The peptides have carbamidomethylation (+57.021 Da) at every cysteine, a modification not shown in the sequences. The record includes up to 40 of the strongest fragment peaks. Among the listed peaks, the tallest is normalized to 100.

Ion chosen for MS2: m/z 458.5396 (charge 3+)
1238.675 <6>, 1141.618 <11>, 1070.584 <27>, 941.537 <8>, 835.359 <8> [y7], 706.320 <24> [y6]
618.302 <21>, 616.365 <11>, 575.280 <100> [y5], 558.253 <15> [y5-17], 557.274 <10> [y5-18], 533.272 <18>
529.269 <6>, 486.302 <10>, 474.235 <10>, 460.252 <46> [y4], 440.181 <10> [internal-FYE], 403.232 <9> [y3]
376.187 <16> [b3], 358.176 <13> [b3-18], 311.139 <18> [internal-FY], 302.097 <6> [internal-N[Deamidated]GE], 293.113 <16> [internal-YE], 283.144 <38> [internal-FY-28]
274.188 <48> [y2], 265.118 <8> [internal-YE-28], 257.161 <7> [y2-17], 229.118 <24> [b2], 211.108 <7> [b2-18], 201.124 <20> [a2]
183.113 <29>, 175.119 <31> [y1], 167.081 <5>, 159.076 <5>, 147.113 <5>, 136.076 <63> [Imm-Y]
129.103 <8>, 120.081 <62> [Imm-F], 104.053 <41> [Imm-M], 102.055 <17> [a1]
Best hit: EVFYEMN[Deamidated]GEVR (confidence 0.99)
Modifications: deamidation on N7 | Molecular formula: C60H88N14O21S | Calculated monoisotopic mass: 1372.5969 Da | Intensity explained: 79% | Cleavages seen: 9 of 10 | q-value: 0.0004 | Precursor neutral mass: 1372.597 Da

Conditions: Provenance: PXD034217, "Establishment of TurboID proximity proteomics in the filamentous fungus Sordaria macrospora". The sample derives from Sordaria macrospora. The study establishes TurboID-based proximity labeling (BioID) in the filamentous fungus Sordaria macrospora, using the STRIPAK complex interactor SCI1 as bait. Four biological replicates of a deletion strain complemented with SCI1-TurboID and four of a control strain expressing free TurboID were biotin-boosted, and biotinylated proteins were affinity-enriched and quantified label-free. Recorded for this sample: material: mycelium; medium: Sordaria Westergaard's medium with 50 nM biotin and 40 mg/L arginine; time: 4 days growth; treatment: biotin boost 10 µM, 30 min; extract: biotin affinity purification (Strep-Tactin). Proteolytic enzyme: trypsin. Instrument of acquisition: Q Exactive HF. Processing: isotope clusters collapsed and converted to charge 1; other peaks left as measured.